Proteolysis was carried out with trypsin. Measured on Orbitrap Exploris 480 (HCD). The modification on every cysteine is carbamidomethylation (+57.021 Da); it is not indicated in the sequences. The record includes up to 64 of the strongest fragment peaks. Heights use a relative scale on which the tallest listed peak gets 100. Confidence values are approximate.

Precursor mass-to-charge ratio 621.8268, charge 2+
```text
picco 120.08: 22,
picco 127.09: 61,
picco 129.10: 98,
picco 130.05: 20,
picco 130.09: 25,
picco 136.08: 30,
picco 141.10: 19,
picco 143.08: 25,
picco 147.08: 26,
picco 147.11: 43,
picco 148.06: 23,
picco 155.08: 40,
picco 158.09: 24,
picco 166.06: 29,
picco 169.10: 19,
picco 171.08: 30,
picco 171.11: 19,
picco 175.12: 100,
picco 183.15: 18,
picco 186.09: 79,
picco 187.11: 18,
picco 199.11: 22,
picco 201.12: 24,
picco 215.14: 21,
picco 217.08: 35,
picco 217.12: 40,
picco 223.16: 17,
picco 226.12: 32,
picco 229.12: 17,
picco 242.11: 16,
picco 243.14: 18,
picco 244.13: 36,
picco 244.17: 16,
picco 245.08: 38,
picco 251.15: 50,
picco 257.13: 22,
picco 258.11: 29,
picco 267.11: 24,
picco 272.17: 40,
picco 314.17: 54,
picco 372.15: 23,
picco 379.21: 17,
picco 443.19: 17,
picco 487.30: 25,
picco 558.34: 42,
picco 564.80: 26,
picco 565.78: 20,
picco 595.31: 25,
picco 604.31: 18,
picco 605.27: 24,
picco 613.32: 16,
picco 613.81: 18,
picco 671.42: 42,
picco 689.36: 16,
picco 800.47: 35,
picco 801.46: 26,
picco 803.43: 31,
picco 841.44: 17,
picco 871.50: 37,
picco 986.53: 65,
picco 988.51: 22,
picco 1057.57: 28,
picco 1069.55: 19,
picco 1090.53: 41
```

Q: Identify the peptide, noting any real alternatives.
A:
- [Carbamyl]-AAADAELASKPR | 0.85

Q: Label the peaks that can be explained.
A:
y1 175.12
b2 186.09
y9 986.53
internal AEL 314.17
y6 671.42
y5 558.34
y2 272.17
y8 871.50
y7 800.47
internal AAD 258.11
y10 1057.57
y11²⁺ 564.80
y4 487.30
a2 158.09
b4 372.15
b3 257.13
b5 443.19
parent-NH3²⁺ 613.32

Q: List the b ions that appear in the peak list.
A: b2, b3, b4 and b5.

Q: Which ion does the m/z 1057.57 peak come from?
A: Peak at m/z 1057.57, assigned y10: the last 10 residues (ADAELASKPR), charge 1+.